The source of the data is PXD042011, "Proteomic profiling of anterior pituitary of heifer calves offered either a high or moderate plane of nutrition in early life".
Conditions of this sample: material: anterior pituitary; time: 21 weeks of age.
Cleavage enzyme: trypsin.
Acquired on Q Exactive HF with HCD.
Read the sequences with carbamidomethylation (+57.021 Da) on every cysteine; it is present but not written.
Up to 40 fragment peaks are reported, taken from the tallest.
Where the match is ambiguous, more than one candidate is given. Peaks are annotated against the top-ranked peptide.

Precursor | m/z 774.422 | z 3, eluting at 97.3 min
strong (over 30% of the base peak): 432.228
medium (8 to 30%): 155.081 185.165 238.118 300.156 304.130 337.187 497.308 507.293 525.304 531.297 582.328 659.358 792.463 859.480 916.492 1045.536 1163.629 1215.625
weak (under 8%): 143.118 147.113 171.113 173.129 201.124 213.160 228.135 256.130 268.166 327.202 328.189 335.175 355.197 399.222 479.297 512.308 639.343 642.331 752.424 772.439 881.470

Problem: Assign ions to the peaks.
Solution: 147.11: y1; 335.18: y3; 432.23: y4; 531.30: y5; 659.36: y6; 772.44: y7; 916.49: y9; 1045.54: y10; 155.08: b2; 256.13: b3; 355.20: b4; 525.30: b6; 792.46: b9; 642.33: y6-NH3; 238.12: b3-H2O; 337.19: b4-H2O; 507.29: b6-H2O; 228.14: a3; 327.20: a4; 497.31: a6; 143.12: internal GL-CO; 171.11: internal GL; 173.13: internal TV-CO; 201.12: internal TV; 268.17: internal GLP; 300.16: internal GLE; 582.33: internal PGISVQ

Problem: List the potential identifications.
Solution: GPTVGLPGISVQGLEGSLQVPGMK
How sure: 0.99

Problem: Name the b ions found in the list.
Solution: b2, b3, b4, b6 and b9.

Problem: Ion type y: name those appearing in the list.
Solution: y1, y3, y4, y5, y6, y7, y9 and y10.

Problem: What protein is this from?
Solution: AHNAK nucleoprotein (AHNAK, A0A3Q1NE82), residues 5225 to 5248.

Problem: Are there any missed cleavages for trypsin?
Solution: No, none.